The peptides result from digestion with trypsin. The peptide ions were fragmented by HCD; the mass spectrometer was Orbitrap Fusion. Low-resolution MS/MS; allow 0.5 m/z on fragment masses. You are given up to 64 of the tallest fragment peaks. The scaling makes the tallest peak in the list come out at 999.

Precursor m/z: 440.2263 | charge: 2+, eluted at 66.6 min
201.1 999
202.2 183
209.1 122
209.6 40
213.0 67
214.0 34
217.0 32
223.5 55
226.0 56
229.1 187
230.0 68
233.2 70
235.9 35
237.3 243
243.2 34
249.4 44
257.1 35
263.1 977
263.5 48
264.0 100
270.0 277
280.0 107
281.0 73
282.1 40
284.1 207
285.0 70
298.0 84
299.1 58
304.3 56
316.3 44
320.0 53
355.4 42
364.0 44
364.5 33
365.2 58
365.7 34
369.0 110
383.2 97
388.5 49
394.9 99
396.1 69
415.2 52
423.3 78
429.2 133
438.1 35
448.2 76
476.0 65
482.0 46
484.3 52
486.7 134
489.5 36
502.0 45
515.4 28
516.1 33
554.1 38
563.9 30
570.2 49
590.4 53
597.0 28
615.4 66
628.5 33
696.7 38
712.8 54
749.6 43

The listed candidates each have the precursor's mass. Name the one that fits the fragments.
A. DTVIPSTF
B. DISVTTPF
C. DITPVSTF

B; DISVTTPF.

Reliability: 0.90
Fragment matches: 201.1 (a2), 263.1 (y2), 229.1 (b2), 298.0 (b3-H2O), 415.2 (b4)